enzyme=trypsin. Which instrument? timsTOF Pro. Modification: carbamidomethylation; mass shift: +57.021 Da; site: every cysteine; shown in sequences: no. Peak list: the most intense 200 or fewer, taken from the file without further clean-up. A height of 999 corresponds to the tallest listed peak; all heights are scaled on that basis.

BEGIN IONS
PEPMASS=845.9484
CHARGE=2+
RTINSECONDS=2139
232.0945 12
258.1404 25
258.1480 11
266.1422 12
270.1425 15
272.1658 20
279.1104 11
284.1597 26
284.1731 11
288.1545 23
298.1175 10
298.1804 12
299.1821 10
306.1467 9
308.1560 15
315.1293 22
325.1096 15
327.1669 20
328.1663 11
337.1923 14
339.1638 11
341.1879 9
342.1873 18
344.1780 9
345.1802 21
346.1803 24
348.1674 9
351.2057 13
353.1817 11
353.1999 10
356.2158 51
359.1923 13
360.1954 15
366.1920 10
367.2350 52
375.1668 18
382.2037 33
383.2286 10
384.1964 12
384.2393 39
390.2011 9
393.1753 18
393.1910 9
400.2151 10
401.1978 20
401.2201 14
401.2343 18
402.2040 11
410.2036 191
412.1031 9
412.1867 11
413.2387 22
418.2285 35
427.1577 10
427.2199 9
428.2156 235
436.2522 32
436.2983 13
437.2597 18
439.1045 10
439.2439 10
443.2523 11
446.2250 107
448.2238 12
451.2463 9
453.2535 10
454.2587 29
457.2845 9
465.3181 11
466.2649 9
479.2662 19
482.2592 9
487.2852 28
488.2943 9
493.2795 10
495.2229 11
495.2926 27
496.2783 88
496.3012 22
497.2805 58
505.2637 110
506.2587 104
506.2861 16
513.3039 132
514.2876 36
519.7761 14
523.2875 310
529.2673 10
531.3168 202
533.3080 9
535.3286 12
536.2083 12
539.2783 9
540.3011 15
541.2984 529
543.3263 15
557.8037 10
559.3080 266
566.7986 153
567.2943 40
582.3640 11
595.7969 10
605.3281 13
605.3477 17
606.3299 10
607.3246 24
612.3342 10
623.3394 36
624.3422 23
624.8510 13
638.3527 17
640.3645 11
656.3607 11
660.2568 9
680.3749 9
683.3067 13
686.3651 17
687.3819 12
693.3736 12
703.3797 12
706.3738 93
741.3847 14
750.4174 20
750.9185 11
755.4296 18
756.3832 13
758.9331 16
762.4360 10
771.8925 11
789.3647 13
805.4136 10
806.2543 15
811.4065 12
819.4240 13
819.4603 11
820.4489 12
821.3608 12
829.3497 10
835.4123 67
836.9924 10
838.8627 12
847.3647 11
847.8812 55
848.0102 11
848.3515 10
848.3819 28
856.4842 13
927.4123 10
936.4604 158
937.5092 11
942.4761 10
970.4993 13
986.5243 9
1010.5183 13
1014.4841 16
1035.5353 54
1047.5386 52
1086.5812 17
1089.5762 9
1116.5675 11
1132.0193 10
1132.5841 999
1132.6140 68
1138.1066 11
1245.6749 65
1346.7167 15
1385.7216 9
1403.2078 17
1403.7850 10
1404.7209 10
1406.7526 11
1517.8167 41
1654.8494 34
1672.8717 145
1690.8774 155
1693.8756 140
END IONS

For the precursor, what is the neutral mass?
Neutral mass: 1689.882 Da; formula: (m/z − 1.00728) × 2.

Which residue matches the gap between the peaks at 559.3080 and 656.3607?
The residue mass of proline (P) is 97.0528, which matches the gap of 97.0527.

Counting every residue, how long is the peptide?
16 amino acid residues.

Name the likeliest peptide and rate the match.
SSIGTLPVTETVTETR
Conf.: secure, 99%
Could also be: none close

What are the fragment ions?
270.1425 (b3-18); 288.1545 (b3); 327.1669 (b4-18); 345.1802 (b4); 359.1923 (SIGT internal); 418.2285 (a5); 427.2199 (PVTE internal); 428.2156 (b5-18); 446.2250 (b5); 506.2587 (y4); 531.3168 (a6); 541.2984 (b6-18); 559.3080 (b6); 566.7986 (y10(2+)); 605.3281 (y5); 606.3299 (y5 iso1); 623.3394 (y11(2+)); 638.3527 (b7-18); 656.3607 (b7); 693.3736 (y13-18(2+)); 706.3738 (y6); 755.4296 (b8); 835.4123 (y7); 856.4842 (b9); 936.4604 (y8); 1035.5353 (y9); 1086.5812 (b11); 1132.5841 (y10); 1245.6749 (y11); 1346.7167 (y12); 1385.7216 (y13-18)